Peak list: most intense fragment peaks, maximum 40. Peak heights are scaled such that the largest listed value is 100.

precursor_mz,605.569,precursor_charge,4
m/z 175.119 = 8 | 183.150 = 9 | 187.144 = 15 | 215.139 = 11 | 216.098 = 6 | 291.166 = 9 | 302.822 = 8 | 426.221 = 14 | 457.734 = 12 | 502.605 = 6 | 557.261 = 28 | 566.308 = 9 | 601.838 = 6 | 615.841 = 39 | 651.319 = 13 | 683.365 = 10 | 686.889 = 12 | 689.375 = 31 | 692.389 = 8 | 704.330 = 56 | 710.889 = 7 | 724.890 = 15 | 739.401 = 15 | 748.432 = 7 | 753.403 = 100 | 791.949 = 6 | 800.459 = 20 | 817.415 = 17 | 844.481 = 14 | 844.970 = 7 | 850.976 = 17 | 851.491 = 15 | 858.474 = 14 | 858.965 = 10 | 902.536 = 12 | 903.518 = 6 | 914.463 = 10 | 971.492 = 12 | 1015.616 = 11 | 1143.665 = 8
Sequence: HRLEDGRGPLVFAGPIFMNHR 0.99
Modifications: none; Theoretical neutral mass: 2418.2491 Da; Matched intensity: 61%
Explained peaks:
  175.119 y1
  426.221 y3
  557.261 y4
  704.330 y5
  817.415 y6
  914.463 y7
  457.734 y7(2+)
  971.492 y8
  651.319 b5
  566.308 b10(2+)
  615.841 b11(2+)
  689.375 b12(2+)
  724.890 b13(2+)
  753.403 b14(2+)
  502.605 b14(3+)
  858.474 b16(2+)

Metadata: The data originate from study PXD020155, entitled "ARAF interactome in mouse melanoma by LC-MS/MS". Organism: Mus musculus. Sample details: strain: NRAS-mutated mouse melanoma cells; material: cultured melanoma cells; medium: HAM F-12 with 10% fetal bovine serum; extract: anti-ARAF immunoprecipitation, on-bead tryptic digest. Digest: trypsin. Instrument: Q Exactive HF-X (fragmentation by HCD).